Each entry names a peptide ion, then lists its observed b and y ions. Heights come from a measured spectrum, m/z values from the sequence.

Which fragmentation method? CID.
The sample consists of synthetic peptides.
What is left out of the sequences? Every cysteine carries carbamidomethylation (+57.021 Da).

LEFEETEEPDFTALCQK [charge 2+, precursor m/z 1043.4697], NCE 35
435.20 (7) y3 | 519.24 (2) b4 | 548.29 (5) y4 | 619.32 (7) y5 | 648.29 (4) b5
720.37 (9) y6 | 749.34 (4) b6 | 867.44 (6) y7 | 878.38 (10) b7 | 922.41 (7) y15++
982.47 (2) y8 | 1007.42 (31) b8 | 1079.52 (100) y9 | 1208.56 (33) y10 | 1219.50 (2) b10
1337.60 (13) y11 | 1366.57 (5) b11 | 1438.65 (14) y12 | 1467.62 (3) b12 | 1538.65 (3) b13
1567.69 (5) y13 | 1651.74 (6) b14 | 1696.74 (1) y14 | 1811.77 (2) b15

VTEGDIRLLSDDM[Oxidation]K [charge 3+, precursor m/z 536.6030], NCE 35
201.12 (7) b2 | 294.15 (5) y2 | 409.18 (2) y3 | 497.26 (1) y8++ | 499.29 (4) b9++
502.21 (5) b5 | 524.20 (2) y4 | 553.80 (16) y9++ | 611.23 (6) y5 | 639.82 (21) y11++
657.83 (3) b12++ | 704.34 (100) y12++ | 754.87 (31) y13++

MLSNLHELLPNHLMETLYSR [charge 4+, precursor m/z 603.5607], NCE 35
245.13 (3) b2 | 425.21 (3) y3 | 467.24 (2) b12+++ | 504.94 (4) b13+++ | 526.28 (1) b9++
538.30 (1) y4 | 548.62 (1) b14+++ | 575.29 (2) y9++ | 591.63 (9) b15+++ | 618.32 (1) y15+++
656.01 (1) y16+++ | 680.84 (5) y11++ | 694.03 (2) y17+++ | 700.36 (2) b12++ | 717.36 (5) b18+++
723.04 (100) y18+++ | 760.73 (51) y19+++ | 768.39 (2) y6 | 793.92 (2) y13++ | 858.44 (2) y14++
899.43 (5) y7 | 937.47 (1) b16++ | 938.48 (1) b8

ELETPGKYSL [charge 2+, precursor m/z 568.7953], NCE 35
219.13 (7) y2 | 243.13 (6) b2 | 332.69 (6) y6++ | 372.18 (5) b3 | 382.20 (7) y3
383.21 (6) y7++ | 447.73 (4) y8++ | 459.73 (5) b8++ | 473.22 (14) b4 | 503.25 (46) b9++
504.27 (16) y9++ | 510.29 (3) y4 | 627.30 (1) b6 | 664.37 (100) y6 | 755.39 (4) b7
765.41 (21) y7 | 894.46 (11) y8 | 918.46 (9) b8 | 1005.49 (12) b9

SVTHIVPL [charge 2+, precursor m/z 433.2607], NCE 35
187.11 (1) b2 | 229.15 (88) y2 | 367.71 (10) b7++ | 425.21 (4) b4 | 538.30 (1) b5
637.37 (100) b6 | 679.41 (3) y6

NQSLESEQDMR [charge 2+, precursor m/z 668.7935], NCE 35
243.11 (16) b2 | 306.16 (16) y2 | 330.14 (7) b3 | 339.65 (2) y5++ | 383.16 (1) y6++
421.19 (8) y3 | 443.22 (4) b4 | 447.68 (1) y7++ | 504.23 (4) y8++ | 547.74 (8) y9++
549.24 (12) y4 | 572.27 (20) b5 | 611.77 (9) y10++ | 659.30 (100) b6 | 678.29 (8) y5
765.32 (41) y6 | 788.34 (4) b7 | 894.36 (44) y7 | 916.40 (5) b8 | 1007.45 (19) y8
1031.43 (10) b9 | 1094.48 (50) y9 | 1162.47 (6) b10

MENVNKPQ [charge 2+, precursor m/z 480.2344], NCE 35
147.08 (1) y1 | 243.64 (6) y4++ | 244.13 (45) y2 | 261.09 (45) b2 | 350.19 (4) y6++
358.67 (1) b6++ | 372.22 (11) y3 | 375.13 (21) b3 | 407.20 (3) b7++ | 414.71 (8) y7++
474.20 (34) b4 | 486.27 (18) y4 | 585.34 (19) y5 | 588.24 (9) b5 | 699.38 (100) y6
716.34 (11) b6 | 813.39 (2) b7 | 828.42 (8) y7